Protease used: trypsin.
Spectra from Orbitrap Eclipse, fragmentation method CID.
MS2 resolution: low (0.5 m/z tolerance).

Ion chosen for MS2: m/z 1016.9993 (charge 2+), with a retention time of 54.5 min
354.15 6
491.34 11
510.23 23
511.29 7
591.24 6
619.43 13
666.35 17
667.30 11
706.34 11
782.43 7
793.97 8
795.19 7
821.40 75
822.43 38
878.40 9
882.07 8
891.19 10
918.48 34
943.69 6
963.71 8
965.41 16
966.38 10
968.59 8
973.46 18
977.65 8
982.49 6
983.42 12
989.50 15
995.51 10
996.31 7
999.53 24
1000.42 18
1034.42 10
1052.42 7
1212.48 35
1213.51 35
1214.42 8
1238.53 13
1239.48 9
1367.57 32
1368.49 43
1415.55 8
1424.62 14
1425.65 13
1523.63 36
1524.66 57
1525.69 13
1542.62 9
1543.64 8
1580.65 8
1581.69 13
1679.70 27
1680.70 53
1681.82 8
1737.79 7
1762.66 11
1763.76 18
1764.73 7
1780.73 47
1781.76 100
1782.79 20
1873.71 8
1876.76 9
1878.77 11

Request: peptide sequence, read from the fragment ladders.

Precursor (2+) at m/z 1016.9993: neutral mass 2031.984 Da.

The y series goes from the C-terminus, and its starting value is water plus a proton (19.018):
y ion 354.15: +335.13 = an unresolved gap
y ion 510.23: +156.08 = a gap consistent with R, or G + V
y ion 666.35: +156.12 = a gap consistent with R, or G + V
y ion 1212.48: +546.13 = a gap consistent with K(+304.21) + N
y ion 1542.62: +330.14 = an unresolved gap
Last y ion to MH+: 490.37 = a gap consistent with W, or A + D, or E + G, or S + V, after taking off the terminal +304.21

b series, reading in from the N-terminus, initial value a proton (1.007):
b ion 619.43: +618.42 = a gap consistent with Q + W, after taking off the terminal +304.21
b ion 706.34: +86.91 = S
b ion 821.40: +115.06 = D
b ion 878.40: +57.00 = G
b ion 965.41: +87.01 = S
b ion 1052.42: +87.01 = S
b ion 1238.53: +186.11 = W
b ion 1367.57: +129.04 = E
b ion 1424.62: +57.05 = G
b ion 1523.63: +99.01 = V
b ion 1580.65: +57.02 = G
b ion 1679.70: +99.05 = V
b ion 1780.73: +101.03 = T
Final b -> MH+ less water: 234.25 = a gap consistent with A + Y, or F + S, or H + P, or M(+15.99) + S

Between the cleavages of b 619.43 and y 1542.62, by the precursor mass: 128.05 = a gap consistent with Q, or A + G

Putting the steps together: {490.37}{128.05}SDGSSWEGVGVT{234.25}. This is not a full sequence.

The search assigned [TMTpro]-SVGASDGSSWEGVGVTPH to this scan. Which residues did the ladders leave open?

Gap 490.37 -> [TMTpro]-SV (490.308)
Gap 128.05 -> GA (128.059)
Gap 234.25 -> PH (234.112)
Calculated mass 2031.982 Da; observed 2031.984 Da.

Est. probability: 0.99
Fragment assignments:
821.40 → b6
1780.73 → b16
822.43 → b6 13C
1523.63 → b13
1212.48 → y12
1367.57 → b11
1679.70 → b15
510.23 → y5
666.35 → y7
965.41 → b8
1424.62 → b12
1425.65 → b12 13C
1238.53 → b10
619.43 → b4
706.34 → b5
491.34 → b2 or y9 2+
966.38 → b8 13C
1034.42 → b9-H2O
1239.48 → b10 13C
878.40 → b7
1542.62 → y16
1543.64 → y16 13C
1580.65 → b14
1052.42 → b9
511.29 → y5 13C
354.15 → y3